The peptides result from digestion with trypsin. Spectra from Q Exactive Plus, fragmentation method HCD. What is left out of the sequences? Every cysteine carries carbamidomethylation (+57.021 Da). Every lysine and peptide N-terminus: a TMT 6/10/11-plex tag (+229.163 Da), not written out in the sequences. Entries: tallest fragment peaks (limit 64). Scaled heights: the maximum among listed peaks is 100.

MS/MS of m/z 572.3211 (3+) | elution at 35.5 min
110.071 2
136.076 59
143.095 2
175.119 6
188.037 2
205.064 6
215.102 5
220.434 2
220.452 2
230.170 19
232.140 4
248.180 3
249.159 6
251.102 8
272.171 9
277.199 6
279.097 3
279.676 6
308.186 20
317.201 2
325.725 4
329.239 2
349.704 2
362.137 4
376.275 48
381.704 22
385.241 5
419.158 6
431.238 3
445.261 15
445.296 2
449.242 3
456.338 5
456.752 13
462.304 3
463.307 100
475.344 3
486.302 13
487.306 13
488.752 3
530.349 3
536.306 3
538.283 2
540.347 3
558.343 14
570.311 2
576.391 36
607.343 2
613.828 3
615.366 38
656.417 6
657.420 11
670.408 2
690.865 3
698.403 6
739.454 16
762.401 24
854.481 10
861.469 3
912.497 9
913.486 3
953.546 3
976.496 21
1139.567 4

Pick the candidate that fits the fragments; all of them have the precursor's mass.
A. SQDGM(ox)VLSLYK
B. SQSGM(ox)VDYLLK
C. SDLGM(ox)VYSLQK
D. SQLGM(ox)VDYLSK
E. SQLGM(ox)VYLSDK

The answer is SQLGM(ox)VDYLSK, option D. Count the b and y ions that match: 5 for A, 3 for B, 2 for C, 14 for D and 9 for E.

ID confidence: 99%
Peak labels:
* 136.076 = immonium Y
* 205.064 = int(GM(ox))
* 215.102 = int(VD)
* 230.170 = whole tag
* 251.102 = int(DY-28)
* 279.097 = int(DY)
* 317.201 = b(1)
* 362.137 = int(M(ox)VD)
* 376.275 = y(1)
* 419.158 = int(GM(ox)VD)
* 445.261 = b(2)
* 445.296 = y(2)-18
* 463.307 = y(2)
* 530.349 = a(3)
* 558.343 = b(3)
* 576.391 = y(3)
* 615.366 = b(4)
* 698.403 = b(5)-64
* 739.454 = y(4)
* 762.401 = b(5)
* 854.481 = y(5)
* 861.469 = b(6)
* 912.497 = b(7)-64
* 953.546 = y(6)
* 976.496 = b(7)
* 1139.567 = b(8)